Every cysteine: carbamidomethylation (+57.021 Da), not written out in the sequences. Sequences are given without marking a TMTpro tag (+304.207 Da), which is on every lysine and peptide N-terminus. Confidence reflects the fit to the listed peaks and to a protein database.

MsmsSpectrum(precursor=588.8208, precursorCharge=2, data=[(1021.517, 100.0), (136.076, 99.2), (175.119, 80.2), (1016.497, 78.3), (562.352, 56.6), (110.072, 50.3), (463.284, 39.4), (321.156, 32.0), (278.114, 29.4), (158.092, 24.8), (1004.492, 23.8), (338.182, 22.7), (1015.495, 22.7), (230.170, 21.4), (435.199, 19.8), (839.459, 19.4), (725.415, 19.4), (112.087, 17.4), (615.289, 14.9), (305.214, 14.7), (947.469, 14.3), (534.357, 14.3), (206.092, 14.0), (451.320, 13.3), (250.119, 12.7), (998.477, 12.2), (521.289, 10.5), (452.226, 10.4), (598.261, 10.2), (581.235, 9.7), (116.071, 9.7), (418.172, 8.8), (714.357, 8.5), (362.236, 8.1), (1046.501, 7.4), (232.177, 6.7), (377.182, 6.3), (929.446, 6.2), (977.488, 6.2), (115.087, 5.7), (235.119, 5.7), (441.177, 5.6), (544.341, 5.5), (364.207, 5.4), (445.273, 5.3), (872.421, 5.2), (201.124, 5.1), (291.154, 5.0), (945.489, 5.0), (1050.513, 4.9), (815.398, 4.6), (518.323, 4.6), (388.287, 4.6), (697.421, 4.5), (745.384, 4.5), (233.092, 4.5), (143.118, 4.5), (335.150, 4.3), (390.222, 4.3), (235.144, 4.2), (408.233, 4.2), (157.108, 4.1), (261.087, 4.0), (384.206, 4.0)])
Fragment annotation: y1 (175.119), y2 (338.182), y3 (452.226), y4 (615.289), y5 (714.357), y6 (815.398), b1 (362.236), b2 (463.284), b3 (562.352), b4 (725.415), b5 (839.459), y1-H2O (157.108), y1-NH3 (158.092), y2-NH3 (321.156), y3-NH3 (435.199), y4-NH3 (598.261), b2-H2O (445.273), b3-H2O (544.341), a3 (534.357), a4 (697.421), internal TV (201.124), internal YN-CO (250.119), internal YN (278.114), internal VYN (377.182), internal YNY (441.177), imm(R-NH3) (112.087), imm(Y) (136.076), cleaved tag (305.214)
Shortlist:
  GTVYNYR (99%)
PTMs: only the fixed ones | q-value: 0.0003 | Protein match: Complement C5 (C5, P01031) | Location: 843-849 | Protein's organism: Homo sapiens | Observed mass: 1175.627 Da | Order taken from the database: none

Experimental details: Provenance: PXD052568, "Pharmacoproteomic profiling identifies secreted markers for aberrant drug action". The biological source of the sample is Homo sapiens. Experimental condition: strain: HepaRG. The proteins were cleaved with trypsin.